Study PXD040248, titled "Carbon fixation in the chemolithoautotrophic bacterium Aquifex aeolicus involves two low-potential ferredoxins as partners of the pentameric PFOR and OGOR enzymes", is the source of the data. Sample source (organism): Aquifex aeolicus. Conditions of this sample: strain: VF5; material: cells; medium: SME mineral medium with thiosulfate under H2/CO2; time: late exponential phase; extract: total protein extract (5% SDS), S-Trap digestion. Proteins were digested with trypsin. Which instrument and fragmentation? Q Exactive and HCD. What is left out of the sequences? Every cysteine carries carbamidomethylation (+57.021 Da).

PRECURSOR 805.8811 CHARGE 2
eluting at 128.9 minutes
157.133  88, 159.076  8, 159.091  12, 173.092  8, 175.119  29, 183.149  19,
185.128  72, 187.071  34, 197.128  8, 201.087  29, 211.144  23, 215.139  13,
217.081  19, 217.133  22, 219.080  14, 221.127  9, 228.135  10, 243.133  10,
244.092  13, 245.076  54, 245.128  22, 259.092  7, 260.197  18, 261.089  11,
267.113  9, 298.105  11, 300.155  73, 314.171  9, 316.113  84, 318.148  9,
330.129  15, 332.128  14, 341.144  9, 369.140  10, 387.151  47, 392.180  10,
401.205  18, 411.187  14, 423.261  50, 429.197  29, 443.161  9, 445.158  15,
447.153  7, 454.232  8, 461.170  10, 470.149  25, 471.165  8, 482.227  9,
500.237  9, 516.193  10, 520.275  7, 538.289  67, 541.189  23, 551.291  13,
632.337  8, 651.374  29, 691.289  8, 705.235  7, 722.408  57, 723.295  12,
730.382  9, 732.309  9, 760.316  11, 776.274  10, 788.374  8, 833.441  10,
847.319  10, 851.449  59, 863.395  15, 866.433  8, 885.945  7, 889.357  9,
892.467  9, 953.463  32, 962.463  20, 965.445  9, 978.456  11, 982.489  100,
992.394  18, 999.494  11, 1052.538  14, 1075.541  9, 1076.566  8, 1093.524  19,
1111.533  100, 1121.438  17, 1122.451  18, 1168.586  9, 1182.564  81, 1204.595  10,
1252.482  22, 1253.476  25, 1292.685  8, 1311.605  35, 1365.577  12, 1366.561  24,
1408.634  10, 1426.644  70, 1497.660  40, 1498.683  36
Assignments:
1111.533	y9
982.489	y8
157.133	a2
316.113	internal-ADE
1182.564	y10
300.155	b3
185.128	b2
1426.644	y12
538.289	y4
851.449	y7
722.408	y6
245.076	internal-DE
423.261	y3
387.151	internal-ADEA
1497.660	y13
1311.605	y11
187.071	internal-AD
429.197	b4
201.087	internal-EA
651.374	y5
217.081	internal-DE-28
1093.524	y9-18
401.205	a4
260.197	y2
330.129	internal-EAE
445.158	internal-DEAE
332.128	internal-AEM
411.187	b4-18
298.105	internal-ADE-18
760.316	b7
261.089	internal-EM
461.170	internal-EAEM
392.180	internal-IDY
1408.634	y12-18
833.441	y7-18
482.227	b5-18
889.357	b8
500.237	b5
314.171	internal-EAI
159.076	internal-AD-28
173.092	internal-EA-28
520.275	y4-18
Sequence: IADEAEMEAIDYLK
How sure: 0.99
Mods: none
Elemental formula: C70H111N15O26S
Calculated mass: 1609.7545 Da
Share of listed intensity explained: 65%
Backbone bonds with an ion: 12 of 13
Precursor neutral mass: 1609.748 Da
Order taken from the database: L13-K14